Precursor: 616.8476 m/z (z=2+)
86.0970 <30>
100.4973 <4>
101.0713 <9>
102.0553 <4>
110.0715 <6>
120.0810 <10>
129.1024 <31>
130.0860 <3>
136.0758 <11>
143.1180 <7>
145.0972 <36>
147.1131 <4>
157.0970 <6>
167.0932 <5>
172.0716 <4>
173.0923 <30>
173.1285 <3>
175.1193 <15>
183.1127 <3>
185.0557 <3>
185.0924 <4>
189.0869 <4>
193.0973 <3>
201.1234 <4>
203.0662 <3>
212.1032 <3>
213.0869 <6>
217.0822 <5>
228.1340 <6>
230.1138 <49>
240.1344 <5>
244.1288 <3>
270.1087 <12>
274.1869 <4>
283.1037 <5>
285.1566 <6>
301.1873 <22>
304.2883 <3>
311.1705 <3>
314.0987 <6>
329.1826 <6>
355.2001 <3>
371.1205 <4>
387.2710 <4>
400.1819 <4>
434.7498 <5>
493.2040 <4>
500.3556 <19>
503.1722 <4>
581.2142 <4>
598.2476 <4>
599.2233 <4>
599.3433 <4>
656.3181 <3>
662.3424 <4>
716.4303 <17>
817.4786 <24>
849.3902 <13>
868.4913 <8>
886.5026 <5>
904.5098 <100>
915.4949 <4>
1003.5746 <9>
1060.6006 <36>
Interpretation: TAGVSTTDLIVR (99%)
Modified residues: none | Elemental formula: C52H93N15O19 | Calculated mass: 1231.6772 Da | Matched intensity: 70% | Bonds covered: 9 of 11 | From protein: choline-phosphate cytidylyltransferase (TGGT1_216930, S7UM67) | Residues: 192-203 | Stretches of unproven order: T1-A2, T7-D8
What each peak is: y1 +R (175.1193), y2 +V (274.1869), y3 +I (387.2710), y4 +L (500.3556), y6 +TD (716.4303), y7 +T (817.4786), y8 +S (904.5098), y9 +V (1003.5746), y10 +G (1060.6006), b2 +TA (173.0923), b3 +G (230.1138), b4 +V (329.1826), y8-H2O (886.5026), b3-H2O (212.1032), b4-H2O (311.1705), a2 (145.0972), a4 (301.1873), internal GV-CO (129.1024), internal GV (157.0970), internal ST (189.0869), internal TD (217.0822), internal AGV (228.1340), internal GVS (244.1288), immonium L/I (86.0970)

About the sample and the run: Species sampled: Toxoplasma gondii GT1. Experimental condition: material: tachyzoites. Protein cleavage by trypsin. Instrument for these spectra: Q Exactive.